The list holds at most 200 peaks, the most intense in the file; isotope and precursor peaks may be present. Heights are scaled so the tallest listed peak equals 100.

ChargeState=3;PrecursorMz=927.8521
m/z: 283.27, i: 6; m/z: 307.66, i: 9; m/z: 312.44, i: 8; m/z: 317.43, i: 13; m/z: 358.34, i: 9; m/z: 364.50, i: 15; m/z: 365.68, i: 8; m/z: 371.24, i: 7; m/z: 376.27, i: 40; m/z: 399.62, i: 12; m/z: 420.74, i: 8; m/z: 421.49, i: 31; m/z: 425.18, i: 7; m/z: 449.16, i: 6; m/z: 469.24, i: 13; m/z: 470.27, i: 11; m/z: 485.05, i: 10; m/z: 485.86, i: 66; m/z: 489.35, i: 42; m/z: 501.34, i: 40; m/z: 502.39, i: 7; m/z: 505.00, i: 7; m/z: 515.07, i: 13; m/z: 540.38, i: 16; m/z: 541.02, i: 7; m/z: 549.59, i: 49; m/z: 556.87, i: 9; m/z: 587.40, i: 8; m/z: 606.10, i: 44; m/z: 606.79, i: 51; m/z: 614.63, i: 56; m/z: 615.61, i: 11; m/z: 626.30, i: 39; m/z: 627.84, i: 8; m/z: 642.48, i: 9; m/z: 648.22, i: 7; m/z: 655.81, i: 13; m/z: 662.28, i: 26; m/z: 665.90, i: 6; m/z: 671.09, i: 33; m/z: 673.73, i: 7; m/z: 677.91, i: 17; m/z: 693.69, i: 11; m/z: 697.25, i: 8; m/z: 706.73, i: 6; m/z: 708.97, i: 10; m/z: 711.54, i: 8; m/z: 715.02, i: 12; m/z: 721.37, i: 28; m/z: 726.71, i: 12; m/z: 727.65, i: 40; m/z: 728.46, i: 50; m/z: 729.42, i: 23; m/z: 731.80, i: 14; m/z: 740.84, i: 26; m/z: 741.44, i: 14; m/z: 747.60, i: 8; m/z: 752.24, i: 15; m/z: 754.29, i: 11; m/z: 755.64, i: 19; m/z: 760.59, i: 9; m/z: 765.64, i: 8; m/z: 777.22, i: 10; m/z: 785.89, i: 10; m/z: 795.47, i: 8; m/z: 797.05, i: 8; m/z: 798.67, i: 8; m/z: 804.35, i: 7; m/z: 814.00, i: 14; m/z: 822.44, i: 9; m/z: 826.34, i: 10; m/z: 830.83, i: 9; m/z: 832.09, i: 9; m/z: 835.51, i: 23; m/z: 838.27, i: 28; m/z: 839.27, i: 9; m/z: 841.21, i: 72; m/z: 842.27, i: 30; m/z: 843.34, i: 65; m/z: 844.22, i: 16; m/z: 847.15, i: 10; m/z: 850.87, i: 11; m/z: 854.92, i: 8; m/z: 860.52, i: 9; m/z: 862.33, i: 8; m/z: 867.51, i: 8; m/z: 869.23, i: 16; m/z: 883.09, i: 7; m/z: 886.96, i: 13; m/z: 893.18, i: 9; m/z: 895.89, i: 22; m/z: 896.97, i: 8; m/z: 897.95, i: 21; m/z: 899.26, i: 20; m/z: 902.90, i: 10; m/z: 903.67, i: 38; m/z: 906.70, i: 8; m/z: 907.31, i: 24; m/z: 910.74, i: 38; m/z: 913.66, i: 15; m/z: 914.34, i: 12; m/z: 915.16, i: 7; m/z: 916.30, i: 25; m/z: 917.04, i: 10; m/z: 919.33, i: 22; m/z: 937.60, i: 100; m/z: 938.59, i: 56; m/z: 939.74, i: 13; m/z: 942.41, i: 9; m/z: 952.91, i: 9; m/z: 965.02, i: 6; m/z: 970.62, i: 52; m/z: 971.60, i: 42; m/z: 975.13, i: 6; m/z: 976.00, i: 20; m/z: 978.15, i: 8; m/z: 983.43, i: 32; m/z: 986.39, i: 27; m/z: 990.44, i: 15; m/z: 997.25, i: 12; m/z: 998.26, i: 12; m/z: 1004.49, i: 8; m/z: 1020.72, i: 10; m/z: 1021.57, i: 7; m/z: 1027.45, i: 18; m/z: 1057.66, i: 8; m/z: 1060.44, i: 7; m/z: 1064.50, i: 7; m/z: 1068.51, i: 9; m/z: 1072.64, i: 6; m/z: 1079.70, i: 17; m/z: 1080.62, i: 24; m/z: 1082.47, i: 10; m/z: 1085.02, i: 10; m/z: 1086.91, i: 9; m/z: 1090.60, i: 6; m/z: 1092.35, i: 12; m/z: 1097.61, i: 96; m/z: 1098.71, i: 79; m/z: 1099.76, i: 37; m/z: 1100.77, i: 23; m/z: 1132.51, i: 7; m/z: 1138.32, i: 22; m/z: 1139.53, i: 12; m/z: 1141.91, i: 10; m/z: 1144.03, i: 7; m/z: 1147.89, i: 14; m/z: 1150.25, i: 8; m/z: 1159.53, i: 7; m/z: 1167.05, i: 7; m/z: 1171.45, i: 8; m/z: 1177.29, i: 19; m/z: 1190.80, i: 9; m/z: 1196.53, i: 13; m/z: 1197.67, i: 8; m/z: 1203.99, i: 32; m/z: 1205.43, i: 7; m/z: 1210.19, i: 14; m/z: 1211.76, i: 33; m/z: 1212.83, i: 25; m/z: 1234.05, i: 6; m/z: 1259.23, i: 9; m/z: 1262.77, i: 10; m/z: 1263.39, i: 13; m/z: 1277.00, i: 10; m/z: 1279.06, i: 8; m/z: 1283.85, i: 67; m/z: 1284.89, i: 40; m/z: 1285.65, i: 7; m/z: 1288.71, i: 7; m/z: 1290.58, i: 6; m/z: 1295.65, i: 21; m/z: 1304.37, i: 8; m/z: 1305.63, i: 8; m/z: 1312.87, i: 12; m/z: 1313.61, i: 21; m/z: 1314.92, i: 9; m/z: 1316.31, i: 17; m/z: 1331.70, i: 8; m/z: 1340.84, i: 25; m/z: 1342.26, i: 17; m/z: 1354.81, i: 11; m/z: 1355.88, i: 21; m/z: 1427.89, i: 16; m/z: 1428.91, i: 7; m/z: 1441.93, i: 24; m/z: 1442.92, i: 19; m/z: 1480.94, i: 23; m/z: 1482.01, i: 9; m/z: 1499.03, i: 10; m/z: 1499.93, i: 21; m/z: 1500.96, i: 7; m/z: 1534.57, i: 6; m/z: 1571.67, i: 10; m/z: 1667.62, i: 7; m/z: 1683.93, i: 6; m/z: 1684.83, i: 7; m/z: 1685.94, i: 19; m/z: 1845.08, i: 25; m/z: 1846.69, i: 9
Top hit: [TMT6plex]-SLAINLEQIESAWC[Carbamidomethyl]PLTHLK[TMT6plex] [firm]
Mods: a TMT 6/10/11-plex tag on the N-terminus, carbamidomethylation on C14 and a TMT 6/10/11-plex tag on K20
Elemental formula: C120[13C]8H207N29[15N]2O35S
Precursor mass error: +1.6 ppm
Matched intensity: 29%
Cleavages seen: 14 of 19
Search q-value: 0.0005
Taxon: Paratrimastix pyriformis
Measured neutral mass: 2780.534 Da
Specificity: one end was not made by the enzyme
Residues whose order the peaks leave open: S1-A3, I4-N5, L6-E7, P15-L16
Interpreted peaks: 376.27 y1 | 489.35 y2 | 501.34 b3 | 502.39 b3 isotope | 626.30 y3 | 671.09 b10++ | 721.37 y10++ | 727.65 y4 | 728.46 b5 | 729.42 b5 isotope | 785.89 y11++ | 843.34 b13++ | 906.70 y13++ | 937.60 y6 | 938.59 y6 isotope | 970.62 b7 | 1080.62 b8-H2O or y7-NH3 | 1097.61 y7 | 1203.99 b19++ | 1211.76 b9 | 1212.83 b9 isotope | 1283.85 y8 | 1284.89 y8 isotope | 1340.84 b10 | 1354.81 y9 | 1427.89 b11 | 1428.91 b11 isotope | 1683.93 y12

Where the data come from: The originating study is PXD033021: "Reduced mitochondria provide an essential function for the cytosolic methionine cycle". Species: Paratrimastix pyriformis. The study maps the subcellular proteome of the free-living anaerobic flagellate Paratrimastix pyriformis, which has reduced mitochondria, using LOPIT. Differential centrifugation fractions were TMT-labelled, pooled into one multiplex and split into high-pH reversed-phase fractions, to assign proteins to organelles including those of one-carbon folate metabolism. Recorded for this sample: material: cells; tmt channels: differential centrifugation subcellular fractions (LOPIT). The sample was digested using trypsin. Fragmentation by CID; spectra measured on Orbitrap Fusion. The fragment scans are low resolution (about ±0.5 m/z).